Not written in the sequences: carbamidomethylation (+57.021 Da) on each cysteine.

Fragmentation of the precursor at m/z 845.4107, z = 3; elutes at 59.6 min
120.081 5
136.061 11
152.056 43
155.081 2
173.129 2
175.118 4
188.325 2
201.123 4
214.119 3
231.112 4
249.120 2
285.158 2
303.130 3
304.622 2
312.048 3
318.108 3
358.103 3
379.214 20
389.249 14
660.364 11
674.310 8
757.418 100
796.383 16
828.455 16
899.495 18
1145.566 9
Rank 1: EFSSQLAGQVNVEMDAAPGVDLTR [0.90]
Mods: none | Elemental formula: C107H172N30O39S | Theoretical neutral mass: 2533.2119 Da | Mass error: -0.6 ppm | Cleavages seen: 7 of 23 | Taxon: Homo sapiens | Residues whose order the peaks leave open: E1-E13, M14-D15, G19-D21, L22-T23
Fragment ions:
120.081 5 imm F
136.061 11 ?
152.056 43 ?
155.081 2 int. PG
173.129 2 ?
175.118 4 y(1)
188.325 2 ?
201.123 4 ?
214.119 3 int. VN
231.112 4 ?
249.120 2 a(2)
285.158 2 ?
303.130 3 int. SSQ
304.622 2 ?
312.048 3 ?
318.108 3 int. MDA
358.103 3 ?
379.214 20 y(7)^2
389.249 14 y(3)
660.364 11 y(6)
674.310 8 b(6)-18
757.418 100 y(7)
796.383 16 ?
828.455 16 y(8)
899.495 18 y(9)
1145.566 9 y(11)

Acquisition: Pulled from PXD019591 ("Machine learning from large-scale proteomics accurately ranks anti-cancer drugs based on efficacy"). The sample derives from Homo sapiens. Enzyme: trypsin. The experiment used Q Exactive Plus as its mass spectrometer.